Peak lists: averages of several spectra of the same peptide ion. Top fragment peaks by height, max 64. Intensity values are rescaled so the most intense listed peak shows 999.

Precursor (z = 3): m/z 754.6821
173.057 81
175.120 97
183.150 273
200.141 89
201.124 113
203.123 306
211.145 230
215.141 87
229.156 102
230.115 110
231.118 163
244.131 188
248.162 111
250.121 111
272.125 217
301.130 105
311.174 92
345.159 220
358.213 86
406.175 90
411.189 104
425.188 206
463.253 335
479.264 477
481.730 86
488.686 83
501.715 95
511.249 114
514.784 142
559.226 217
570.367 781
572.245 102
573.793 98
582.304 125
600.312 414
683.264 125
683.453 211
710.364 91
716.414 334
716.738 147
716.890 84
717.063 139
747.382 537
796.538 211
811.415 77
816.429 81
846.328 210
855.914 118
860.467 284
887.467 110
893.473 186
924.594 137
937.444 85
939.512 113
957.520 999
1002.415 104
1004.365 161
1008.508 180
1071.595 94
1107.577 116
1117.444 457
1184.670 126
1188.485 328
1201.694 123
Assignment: DGVYHC[+57.0215]LIC[+57.0215]DAPLFHSETK (0.60)
Explained peaks:
  248.162 y2 +TK
  173.057 b2 +DG
  272.125 b3 +V
  572.245 b5 +YH
  244.131 a3

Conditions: The biological source of the sample is Escherichia coli. Frag. method: HCD.